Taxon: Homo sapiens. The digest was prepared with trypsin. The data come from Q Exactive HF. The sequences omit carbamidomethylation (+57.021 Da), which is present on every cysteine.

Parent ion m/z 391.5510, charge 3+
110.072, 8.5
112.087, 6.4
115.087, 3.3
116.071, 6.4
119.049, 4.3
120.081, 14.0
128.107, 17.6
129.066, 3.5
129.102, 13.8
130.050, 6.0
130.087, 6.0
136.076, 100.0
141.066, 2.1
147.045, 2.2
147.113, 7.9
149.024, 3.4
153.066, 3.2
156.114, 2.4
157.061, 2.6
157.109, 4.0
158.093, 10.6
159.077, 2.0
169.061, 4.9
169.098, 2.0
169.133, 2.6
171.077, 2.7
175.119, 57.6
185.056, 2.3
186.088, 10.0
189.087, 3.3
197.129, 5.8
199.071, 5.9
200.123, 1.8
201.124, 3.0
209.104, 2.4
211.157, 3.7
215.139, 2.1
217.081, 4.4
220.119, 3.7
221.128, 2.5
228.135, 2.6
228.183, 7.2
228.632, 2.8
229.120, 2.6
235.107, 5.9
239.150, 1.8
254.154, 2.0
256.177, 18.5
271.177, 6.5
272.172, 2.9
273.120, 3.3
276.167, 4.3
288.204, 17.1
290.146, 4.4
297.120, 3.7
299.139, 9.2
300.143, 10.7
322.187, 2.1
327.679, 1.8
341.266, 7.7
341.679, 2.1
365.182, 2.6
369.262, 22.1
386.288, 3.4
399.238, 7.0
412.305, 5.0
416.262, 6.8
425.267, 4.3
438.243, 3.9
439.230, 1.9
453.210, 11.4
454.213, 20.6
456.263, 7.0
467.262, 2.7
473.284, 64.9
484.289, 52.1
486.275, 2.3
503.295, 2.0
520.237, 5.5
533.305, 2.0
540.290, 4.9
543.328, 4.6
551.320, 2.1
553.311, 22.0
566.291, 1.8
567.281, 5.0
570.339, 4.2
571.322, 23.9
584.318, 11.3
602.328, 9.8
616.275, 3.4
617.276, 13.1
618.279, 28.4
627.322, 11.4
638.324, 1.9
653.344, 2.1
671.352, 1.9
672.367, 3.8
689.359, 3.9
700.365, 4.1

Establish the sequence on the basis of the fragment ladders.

The precursor has m/z 391.5510 and charge 3+, which gives a neutral mass of 1171.631 Da.

y series | from C-terminus | start H2O + H+ (19.018):
y1 175.119: +156.101 = R
y2 288.204: +113.085 = L/I
y3 416.262: +128.058 = Q
y4 473.284: +57.022 = G
y5 602.328: +129.044 = E
y6 689.359: +87.031 = S
How far from the last y ion to MH+? 483.28 = a gap that this step does not resolve

b series (read from the N-terminus; start 1.007, a proton):
b2 256.177: +255.170 = possibly R + V
b3 369.262: +113.085 = L/I
b4 484.289: +115.027 = D
b5 571.322: +87.033 = S
b6 700.365: +129.043 = E

From these steps alone: [gap 255.170]LDSEGQLR. Leu and Ile weigh the same, so both are written L.

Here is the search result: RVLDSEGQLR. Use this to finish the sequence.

255.170 Da is RV, whose residues add up to 255.170.
Whole peptide: calculated 1171.631 Da, measured 1171.631.

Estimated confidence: very high
Identified fragments:
473.284 y4
175.119 y1
484.289 b4
571.322 b5
369.262 b3
553.311 b5-H2O
256.177 b2
288.204 y2
120.081 b2-NH3++
584.318 y5-H2O
158.093 y1-NH3
186.088 int(GQ)
602.328 y5
341.266 a3
228.183 a2
399.238 y3-NH3
456.263 y4-NH3
416.262 y3
271.177 y2-NH3
112.087 imm R-NH3
199.071 int(SE-H2O)
543.328 a5
217.081 int(SE)
700.365 b6
157.109 y1-H2O
689.359 y6
672.367 a6
189.087 int(SE-CO)
201.124 int(LD-CO)
228.632 y4-NH3++
467.262 b4-NH3
229.120 int(LD)
341.679 b6-H2O++
671.352 y6-H2O
239.150 b2-NH3
200.123 y3-NH3++